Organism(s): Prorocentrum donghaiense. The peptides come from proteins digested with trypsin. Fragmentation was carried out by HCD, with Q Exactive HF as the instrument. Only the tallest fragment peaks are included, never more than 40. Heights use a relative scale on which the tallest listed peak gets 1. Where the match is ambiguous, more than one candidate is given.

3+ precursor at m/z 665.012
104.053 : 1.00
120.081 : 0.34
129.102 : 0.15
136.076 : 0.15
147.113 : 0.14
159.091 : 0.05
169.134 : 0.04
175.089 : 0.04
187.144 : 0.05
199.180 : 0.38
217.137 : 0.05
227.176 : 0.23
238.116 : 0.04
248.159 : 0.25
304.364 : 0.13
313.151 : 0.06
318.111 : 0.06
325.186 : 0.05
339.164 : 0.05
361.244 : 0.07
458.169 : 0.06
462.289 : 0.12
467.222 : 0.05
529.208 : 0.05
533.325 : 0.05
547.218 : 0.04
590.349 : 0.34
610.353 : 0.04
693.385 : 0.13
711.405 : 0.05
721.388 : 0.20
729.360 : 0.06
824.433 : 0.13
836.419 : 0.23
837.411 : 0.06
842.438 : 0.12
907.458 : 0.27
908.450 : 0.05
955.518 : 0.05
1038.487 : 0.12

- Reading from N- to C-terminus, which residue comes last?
  K = lysine.

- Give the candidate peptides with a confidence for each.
  ILAGPSATMLMADMGATITK, confident, 99%

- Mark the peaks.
  104.053 (imm. M), 199.180 (a2+), 590.349 (y6+), 907.458 (y9+), 248.159 (y2+), 836.419 (y8+), 227.176 (b2+), 721.388 (y7+), 129.102 (y1-H2O+), 147.113 (y1+), 693.385 (b8-H2O+), 824.433 (b9-H2O+), 842.438 (b9+), 1038.487 (y10+), 462.289 (y4+), 361.244 (y3+), 313.151 (int(AGPS)), 318.111 (int(MAD)), 711.405 (b8+), 533.325 (y5+), 955.518 (b10+), 610.353 (b7+)

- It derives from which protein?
  Uncharacterized protein (PCOR1329_LOCUS71043, A0ABN9X0A9, Prorocentrum cordatum), residues 55 to 74.

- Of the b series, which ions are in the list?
  b2, b7, b8, b9 and b10.

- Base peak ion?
  The signal at m/z 104.053 is annotated imm. M: the immonium ion of methionine.